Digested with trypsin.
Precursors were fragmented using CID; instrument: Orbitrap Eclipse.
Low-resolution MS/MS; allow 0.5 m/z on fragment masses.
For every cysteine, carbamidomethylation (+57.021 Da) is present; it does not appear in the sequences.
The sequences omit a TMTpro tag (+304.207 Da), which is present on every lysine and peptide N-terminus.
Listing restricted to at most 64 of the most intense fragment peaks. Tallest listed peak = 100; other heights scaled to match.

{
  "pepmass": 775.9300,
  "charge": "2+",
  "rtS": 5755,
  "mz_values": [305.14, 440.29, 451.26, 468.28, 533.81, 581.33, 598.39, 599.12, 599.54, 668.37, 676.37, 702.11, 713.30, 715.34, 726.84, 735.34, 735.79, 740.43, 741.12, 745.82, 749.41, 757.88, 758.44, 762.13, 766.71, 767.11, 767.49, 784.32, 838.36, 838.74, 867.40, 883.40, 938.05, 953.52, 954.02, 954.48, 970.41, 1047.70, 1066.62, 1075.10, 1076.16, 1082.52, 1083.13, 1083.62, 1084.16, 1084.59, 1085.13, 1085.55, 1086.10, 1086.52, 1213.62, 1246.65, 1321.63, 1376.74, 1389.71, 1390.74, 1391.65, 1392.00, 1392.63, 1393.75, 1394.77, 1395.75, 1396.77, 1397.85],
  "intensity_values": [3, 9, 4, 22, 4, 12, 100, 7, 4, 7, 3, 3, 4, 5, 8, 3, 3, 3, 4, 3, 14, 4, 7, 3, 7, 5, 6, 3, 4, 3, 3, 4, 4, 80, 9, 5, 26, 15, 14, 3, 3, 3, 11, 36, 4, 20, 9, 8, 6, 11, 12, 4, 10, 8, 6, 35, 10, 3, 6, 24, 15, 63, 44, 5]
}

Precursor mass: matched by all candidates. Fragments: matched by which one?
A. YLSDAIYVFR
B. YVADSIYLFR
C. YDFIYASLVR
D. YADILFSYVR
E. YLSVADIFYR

Selected: E, YLSVADIFYR.

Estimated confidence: 0.99
Fragment assignments:
mz,ion
598.39,y4
953.52,b6
1083.62,y9
970.41,y8
468.28,b1
1066.62,b7
749.41,b4-18
581.33,b2
1213.62,b8
440.29,a1
1376.74,b9
668.37,b3
767.11,prec-18^2
883.40,y7
838.36,b5
713.30,y5
784.32,y6